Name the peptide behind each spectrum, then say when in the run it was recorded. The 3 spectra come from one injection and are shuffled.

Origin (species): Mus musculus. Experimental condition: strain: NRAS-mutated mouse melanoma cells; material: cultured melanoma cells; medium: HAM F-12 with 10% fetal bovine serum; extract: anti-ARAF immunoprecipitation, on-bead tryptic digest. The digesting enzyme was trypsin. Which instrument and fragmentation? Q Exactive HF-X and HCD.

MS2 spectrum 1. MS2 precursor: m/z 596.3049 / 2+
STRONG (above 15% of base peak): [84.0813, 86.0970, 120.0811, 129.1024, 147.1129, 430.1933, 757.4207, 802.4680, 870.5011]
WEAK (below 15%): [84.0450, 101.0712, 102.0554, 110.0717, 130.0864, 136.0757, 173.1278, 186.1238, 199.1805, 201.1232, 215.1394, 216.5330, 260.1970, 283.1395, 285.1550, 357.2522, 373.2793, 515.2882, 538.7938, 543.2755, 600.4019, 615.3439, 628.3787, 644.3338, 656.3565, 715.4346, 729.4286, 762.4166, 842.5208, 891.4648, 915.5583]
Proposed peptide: DGKEFSGNPIK
ID confidence: near certain
Also possible: none found
Fragment assignments: 86.0970 Imm-L/I, 129.1024 y1-H2O, 84.0813 Imm-K-NH3, 147.1129 y1, 430.1933 b4, 120.0811 Imm-F, 84.0450 Imm-E-H2O, 102.0554 Imm-E, 762.4166 y7, 130.0864 y1-NH3, 891.4648 y8, 615.3439 y6, 357.2522 y3, 260.1970 y2, 538.7938 y10^2+, 283.1395 b3-H2O
Eluted at 73.7 min

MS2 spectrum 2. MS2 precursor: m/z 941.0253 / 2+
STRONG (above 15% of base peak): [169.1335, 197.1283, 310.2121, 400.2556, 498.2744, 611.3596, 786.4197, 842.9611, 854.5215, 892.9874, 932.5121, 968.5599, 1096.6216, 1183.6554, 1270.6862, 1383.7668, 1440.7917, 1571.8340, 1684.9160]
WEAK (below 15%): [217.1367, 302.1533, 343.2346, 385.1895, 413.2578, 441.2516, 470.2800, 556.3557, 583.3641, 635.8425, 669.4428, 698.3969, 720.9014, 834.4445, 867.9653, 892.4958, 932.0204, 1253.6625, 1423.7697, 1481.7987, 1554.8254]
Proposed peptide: PVIMGLSSQNGQLRGPVK
ID confidence: near certain
Also possible: none found
Fragment assignments: 197.1283 b2, 310.2121 b3, 1270.6862 y12, 1440.7917 y14, 842.9611 y16^2+, 169.1335 a2, 1571.8340 y15, 1183.6554 y11, 786.4197 y15^2+, 932.5121 parent-NH3^2+, 498.2744 b5, 968.5599 y9, 1383.7668 y13, 1684.9160 y16, 400.2556 y4, 854.5215 y8, 1096.6216 y10, 611.3596 b6, 720.9014 y14^2+, 583.3641 a6, 932.0204 parent-H2O^2+, 556.3557 y5, 441.2516 b4, 470.2800 a5, 1253.6625 y12-NH3, 669.4428 y6, 302.1533 int IMG, 892.4958 y17^2+, 1481.7987 b14, 1423.7697 y14-NH3, 413.2578 a4, 867.9653 b17^2+, 698.3969 b7, 834.4445 y16-NH3^2+, 343.2346 y3, 635.8425 y12^2+
Eluted at 58.6 min

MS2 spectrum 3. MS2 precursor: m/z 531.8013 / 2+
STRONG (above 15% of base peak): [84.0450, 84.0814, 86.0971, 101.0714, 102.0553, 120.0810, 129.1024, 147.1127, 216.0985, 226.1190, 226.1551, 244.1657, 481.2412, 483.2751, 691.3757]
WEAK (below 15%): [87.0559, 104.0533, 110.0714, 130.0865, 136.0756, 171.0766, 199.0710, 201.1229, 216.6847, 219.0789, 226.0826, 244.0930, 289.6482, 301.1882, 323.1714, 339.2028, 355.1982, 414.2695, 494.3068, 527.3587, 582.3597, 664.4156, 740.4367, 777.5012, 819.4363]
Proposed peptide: PPQSAPIQPK
ID confidence: near certain
Also possible: none found
Fragment assignments: 244.1657 y2, 129.1024 y1-H2O, 86.0971 Imm-L/I, 84.0814 Imm-K-NH3, 483.2751 y9^2+, 481.2412 b5, 147.1127 y1, 101.0714 Imm-Q, 216.0985 int QS, 226.1551 y2-H2O, 84.0450 Imm-Q-NH3, 691.3757 b7, 226.1190 int PQ, 819.4363 b8, 740.4367 y7, 582.3597 y5, 130.0865 y1-NH3, 339.2028 int PIQ, 323.1714 b3, 355.1982 y3-NH3
Eluted at 71.9 min